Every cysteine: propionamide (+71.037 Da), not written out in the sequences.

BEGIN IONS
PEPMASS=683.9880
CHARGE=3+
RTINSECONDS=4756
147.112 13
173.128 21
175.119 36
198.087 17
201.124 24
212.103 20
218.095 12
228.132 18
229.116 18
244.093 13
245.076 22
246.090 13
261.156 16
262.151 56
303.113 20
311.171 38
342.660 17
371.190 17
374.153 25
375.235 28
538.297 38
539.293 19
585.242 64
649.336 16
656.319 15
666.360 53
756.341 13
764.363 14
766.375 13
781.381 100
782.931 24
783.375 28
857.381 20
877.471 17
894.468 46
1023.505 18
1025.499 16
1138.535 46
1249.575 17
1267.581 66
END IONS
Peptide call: ACGAPNVVEDEIDQYLSR
Match probability: 0.99
Modified residues: only the fixed ones
Molecular formula: C86H136N24O32S
Precursor error: -2.5 ppm
Backbone bonds with an ion: 14 of 17
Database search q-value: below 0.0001
Species: Bos taurus
Observed mass: 2048.942 Da
Peaks accounted for: 173.13 -> int. LS-CO; 175.12 -> y1; 201.12 -> int. LS; 212.10 -> int. PN; 218.10 -> a2; 229.12 -> int. VE; 244.09 -> int. DQ; 245.08 -> int. ED; 246.09 -> b2; 262.15 -> y2; 303.11 -> b3; 311.17 -> int. PNV; 374.15 -> b4; 375.24 -> y3; 538.30 -> y4; 585.24 -> b6; 649.34 -> y5-NH3; 666.36 -> y5; 764.36 -> y6-NH3; 781.38 -> y6; 783.38 -> b8; 894.47 -> y7; 1023.51 -> y8; 1138.54 -> y9; 1249.58 -> y10-H2O; 1267.58 -> y10

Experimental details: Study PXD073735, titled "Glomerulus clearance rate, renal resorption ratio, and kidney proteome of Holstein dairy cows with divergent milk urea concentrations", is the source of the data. This one is from Bos taurus. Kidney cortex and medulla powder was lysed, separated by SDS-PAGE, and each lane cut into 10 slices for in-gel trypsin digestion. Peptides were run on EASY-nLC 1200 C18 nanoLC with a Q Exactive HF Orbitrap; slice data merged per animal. Proteins were digested with trypsin. Measured on Q Exactive HF.